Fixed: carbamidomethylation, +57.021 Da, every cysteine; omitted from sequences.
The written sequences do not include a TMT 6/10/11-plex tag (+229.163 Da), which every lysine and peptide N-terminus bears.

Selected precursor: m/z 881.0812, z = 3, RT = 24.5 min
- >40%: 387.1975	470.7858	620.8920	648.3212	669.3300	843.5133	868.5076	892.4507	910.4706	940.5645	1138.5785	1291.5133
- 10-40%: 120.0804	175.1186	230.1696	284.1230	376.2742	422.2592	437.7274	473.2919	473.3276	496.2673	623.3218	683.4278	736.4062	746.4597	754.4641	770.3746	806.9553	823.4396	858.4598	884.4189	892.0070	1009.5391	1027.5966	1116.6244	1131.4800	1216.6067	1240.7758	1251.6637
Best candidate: TYELSSVELVCSCNTPANPDR (99%)
Chemical formula: C107[13C]4H178N29[15N]O40S2; Theoretical neutral mass: 2640.2363 Da; Precursor error: -5.5 ppm; Share of listed intensity explained: 46%; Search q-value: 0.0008; Protein's organism: Chaetomium thermophilum; Measured neutral mass: 2640.222 Da; Residues the ladder does not order: T1-E3, S12-C13, P16-N18, P19-D20
Identified fragments: 175.1186 [y1], 230.1696 [tag ion], 387.1975 [y3], 623.3218 [b3], 669.3300 [y6], 736.4062 [b4], 770.3746 [y7], 823.4396 [b5], 884.4189 [y8], 892.4507 [b6-H2O], 910.4706 [b6], 1009.5391 [b7], 1131.4800 [y10], 1138.5785 [b8], 1251.6637 [b9], 1291.5133 [y11]

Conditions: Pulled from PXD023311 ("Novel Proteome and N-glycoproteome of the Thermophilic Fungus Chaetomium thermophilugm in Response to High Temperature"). Sample organism: Thermochaetoides thermophila. Experimental condition: strain: CGMCC 3.17990; material: mycelium; medium: CCM medium; time: 3 days growth; temperature: 30, 50 and 55 °C mixed in one TMT set; fraction: 12. Peptides were generated by digestion with trypsin. Acquisition: HCD on Q Exactive Plus.